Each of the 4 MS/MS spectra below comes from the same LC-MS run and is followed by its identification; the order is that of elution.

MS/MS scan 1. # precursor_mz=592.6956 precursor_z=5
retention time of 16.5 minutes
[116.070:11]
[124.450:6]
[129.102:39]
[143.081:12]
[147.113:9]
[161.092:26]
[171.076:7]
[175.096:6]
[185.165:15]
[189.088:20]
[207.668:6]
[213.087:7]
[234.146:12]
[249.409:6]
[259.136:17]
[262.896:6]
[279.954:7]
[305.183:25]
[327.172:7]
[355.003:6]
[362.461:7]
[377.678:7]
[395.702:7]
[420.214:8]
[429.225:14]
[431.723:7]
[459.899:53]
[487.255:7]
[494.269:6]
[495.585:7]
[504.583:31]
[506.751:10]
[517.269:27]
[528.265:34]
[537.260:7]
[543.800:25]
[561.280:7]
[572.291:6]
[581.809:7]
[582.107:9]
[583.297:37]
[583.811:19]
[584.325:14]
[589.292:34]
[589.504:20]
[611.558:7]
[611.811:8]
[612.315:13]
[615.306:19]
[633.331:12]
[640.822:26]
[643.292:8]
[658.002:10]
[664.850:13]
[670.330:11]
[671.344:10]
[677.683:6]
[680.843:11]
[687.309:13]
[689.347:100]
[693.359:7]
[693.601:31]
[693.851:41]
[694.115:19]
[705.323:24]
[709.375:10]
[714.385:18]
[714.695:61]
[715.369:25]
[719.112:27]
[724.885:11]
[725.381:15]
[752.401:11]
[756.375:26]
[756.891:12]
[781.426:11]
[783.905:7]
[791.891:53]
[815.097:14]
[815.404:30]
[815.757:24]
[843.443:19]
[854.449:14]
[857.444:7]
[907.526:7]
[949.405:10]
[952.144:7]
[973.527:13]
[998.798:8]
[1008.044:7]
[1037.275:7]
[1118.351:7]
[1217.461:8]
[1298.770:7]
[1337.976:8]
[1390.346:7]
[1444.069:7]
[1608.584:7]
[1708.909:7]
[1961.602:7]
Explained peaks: y1 (147.113) | y2 (234.146) | y3 (305.183) | y4 (420.214) | y5 (517.269) | y5++ (259.136) | y11++ (612.315) | y12++ (640.822) | y13++ (689.347) | y13+++ (459.899) | y17+++ (615.306) | y18+++ (658.002) | y20+++ (714.695) | y21+++ (752.401) | b2 (189.088) | b7 (705.323) | b14++ (756.375) | b14+++ (504.583) | b15++ (791.891) | b15+++ (528.265) | y1-H2O (129.102) | y8-H2O (815.404) | y13-NH3++ (680.843) | b2-H2O (171.076) | b7-H2O (687.309) | a2 (161.092) | p-NH3^5 (589.292) | int PN(deam) (213.087)
Best hit: STDKGESLGIKHEEAPGHRPTTNPN(deam)ASK
Confidence: 0.99
Mods: deamidation on N25; Intensity explained: 47%; Source protein: Cysteine and glycine-rich protein 1 (CSRP1, P21291); Measured neutral mass: 2958.442 Da; Order not fixed by the main ion series: S1-T2, D3-S7, G9-I10, H12-E14, H18-N23

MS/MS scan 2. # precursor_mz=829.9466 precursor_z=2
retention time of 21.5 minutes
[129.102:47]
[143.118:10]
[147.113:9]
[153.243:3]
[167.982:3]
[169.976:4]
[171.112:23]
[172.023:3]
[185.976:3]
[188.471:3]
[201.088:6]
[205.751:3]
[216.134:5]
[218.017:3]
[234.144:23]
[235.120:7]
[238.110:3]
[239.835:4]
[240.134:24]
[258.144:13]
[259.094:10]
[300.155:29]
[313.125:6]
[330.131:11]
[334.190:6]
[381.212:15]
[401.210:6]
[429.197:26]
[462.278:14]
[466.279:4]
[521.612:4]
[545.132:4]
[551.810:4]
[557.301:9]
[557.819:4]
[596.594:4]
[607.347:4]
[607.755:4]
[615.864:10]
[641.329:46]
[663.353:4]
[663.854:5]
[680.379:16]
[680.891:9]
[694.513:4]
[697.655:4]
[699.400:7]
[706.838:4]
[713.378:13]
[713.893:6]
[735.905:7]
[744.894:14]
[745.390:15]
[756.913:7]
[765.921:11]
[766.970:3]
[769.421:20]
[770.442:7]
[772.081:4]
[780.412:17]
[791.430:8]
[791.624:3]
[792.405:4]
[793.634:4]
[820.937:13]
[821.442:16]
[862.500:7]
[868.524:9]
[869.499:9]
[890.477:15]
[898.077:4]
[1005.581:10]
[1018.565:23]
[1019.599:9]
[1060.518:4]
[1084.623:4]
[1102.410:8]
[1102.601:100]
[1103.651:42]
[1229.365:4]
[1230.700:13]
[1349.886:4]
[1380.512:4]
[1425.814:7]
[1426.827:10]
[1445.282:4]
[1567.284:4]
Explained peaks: y1 (147.113) | y2 (234.144) | y3 (381.212) | y5 (641.329) | y6 (769.421) | y9 (1102.601) | y9++ (551.810) | y10 (1230.700) | y11++ (680.379) | y12++ (744.894) | y13++ (780.412) | b2 (171.112) | b3 (300.155) | b4 (429.197) | b8 (890.477) | b9 (1018.565) | b12++ (713.378) | y1-H2O (129.102) | y2-H2O (216.134) | a2 (143.118) | p-H2O++ (820.937) | p-NH3++ (821.442) | int AE (201.088) | int PH (235.120) | int EK-H2O (240.134) | int EK (258.144) | int EE (259.094) | int AEE (330.131) | int KPHV (462.278) | y12++ 13C (745.390)
Best hit: VAEEKPHVKPYFSK
Confidence: 0.99
Mods: none; Intensity explained: 64%; Source protein: Myosin light chain kinase, smooth muscle (MYLK, Q15746); Measured neutral mass: 1657.879 Da; Order not fixed by the main ion series: P6-V8, P10-Y11

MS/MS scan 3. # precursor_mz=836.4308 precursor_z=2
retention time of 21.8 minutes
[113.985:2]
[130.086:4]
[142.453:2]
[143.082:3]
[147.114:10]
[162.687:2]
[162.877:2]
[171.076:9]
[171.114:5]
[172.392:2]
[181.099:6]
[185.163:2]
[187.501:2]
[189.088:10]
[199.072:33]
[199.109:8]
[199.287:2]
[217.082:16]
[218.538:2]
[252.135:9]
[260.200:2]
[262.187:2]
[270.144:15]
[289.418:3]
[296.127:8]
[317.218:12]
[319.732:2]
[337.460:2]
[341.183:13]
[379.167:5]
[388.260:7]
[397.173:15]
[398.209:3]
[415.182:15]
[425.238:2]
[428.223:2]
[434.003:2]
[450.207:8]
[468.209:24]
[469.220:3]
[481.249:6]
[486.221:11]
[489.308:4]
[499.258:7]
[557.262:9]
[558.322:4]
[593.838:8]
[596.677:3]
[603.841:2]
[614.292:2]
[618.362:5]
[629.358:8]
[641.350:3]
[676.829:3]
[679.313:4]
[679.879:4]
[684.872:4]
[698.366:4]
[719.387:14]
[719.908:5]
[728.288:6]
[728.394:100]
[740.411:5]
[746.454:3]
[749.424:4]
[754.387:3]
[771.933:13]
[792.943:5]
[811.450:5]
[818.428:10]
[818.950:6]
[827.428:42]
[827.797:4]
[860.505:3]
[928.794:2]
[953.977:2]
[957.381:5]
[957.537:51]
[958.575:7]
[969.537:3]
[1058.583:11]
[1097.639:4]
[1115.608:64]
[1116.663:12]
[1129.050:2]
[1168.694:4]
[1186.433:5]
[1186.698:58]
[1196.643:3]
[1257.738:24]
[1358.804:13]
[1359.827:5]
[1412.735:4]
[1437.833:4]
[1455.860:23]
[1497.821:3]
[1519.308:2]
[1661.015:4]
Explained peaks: y1 (147.114) | y2 (260.200) | y3 (317.218) | y4 (388.260) | y5 (489.308) | y7 (746.454) | y9 (957.537) | y10 (1058.583) | y11 (1115.608) | y14++ (679.879) | y15++ (728.394) | b2 (217.082) | b4 (415.182) | b5 (486.221) | b6 (557.262) | y1-NH3 (130.086) | y15-H2O++ (719.387) | b2-H2O (199.072) | b3-H2O (296.127) | b4-H2O (397.173) | b5-H2O (468.209) | b16-H2O++ (754.387) | a2 (189.088) | p-H2O++ (827.428) | int AA (143.082) | int GL (171.114) | int PT-H2O (181.099) | int PT (199.109) | int PTA-H2O (252.135) | int PTA (270.144) | int PTAA (341.183)
Best hit: (ac)-SSPTAAGTPNKETAGLK
Confidence: 0.99
Mods: acetylation on the N-terminus; Intensity explained: 58%; Source protein: Caldesmon (CALD1, Q05682); Measured neutral mass: 1670.847 Da; Order not fixed by the main ion series: S1-S2, P9-N10, K11-E12

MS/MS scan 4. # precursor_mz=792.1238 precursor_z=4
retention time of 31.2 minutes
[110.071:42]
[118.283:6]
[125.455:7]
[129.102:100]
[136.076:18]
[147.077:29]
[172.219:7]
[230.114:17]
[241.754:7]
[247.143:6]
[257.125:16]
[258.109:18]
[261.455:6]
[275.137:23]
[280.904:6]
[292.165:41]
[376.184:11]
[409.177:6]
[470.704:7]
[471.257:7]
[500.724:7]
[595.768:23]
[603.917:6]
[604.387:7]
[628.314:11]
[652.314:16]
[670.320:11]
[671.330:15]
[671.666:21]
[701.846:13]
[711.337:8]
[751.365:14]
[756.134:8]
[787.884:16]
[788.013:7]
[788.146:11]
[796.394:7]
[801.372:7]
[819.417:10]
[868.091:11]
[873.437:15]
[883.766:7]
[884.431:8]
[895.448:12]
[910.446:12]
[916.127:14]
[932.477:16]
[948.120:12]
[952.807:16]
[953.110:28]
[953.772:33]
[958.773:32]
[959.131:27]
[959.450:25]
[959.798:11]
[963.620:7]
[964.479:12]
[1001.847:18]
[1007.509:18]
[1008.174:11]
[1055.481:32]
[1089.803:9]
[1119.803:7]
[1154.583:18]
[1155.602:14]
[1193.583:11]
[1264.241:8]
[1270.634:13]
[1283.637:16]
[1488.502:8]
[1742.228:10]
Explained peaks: y1 (147.077) | y2 (275.137) | y3 (376.184) | y9 (1055.481) | y25+++ (958.773) | y26++++ (751.365) | b2 (292.165) | b10++ (595.768) | b11++ (652.314) | b12++ (701.846) | b15++ (873.437) | b16+++ (628.314) | b17+++ (671.330) | y2-H2O (257.125) | y2-NH3 (258.109) | y4-H2O (471.257) | p-NH3++++ (787.884) | immonium H (110.071) | immonium Y (136.076) | b17+++ 13C (671.666)
Best hit: YKQESSESHNIVITEHEVAQDDHLTQQ
Confidence: 0.90
Mods: none; Intensity explained: 38%; Source protein: Semenogelin-2 (SEMG2, Q02383); Measured neutral mass: 3164.466 Da; Order not fixed by the main ion series: Q3-N10, I13-E15, A19-L24

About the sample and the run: The biological material was derived from Homo sapiens. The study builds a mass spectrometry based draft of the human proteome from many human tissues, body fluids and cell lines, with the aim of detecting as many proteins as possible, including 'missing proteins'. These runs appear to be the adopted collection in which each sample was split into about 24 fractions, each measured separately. Note that fragmentation was by HCD.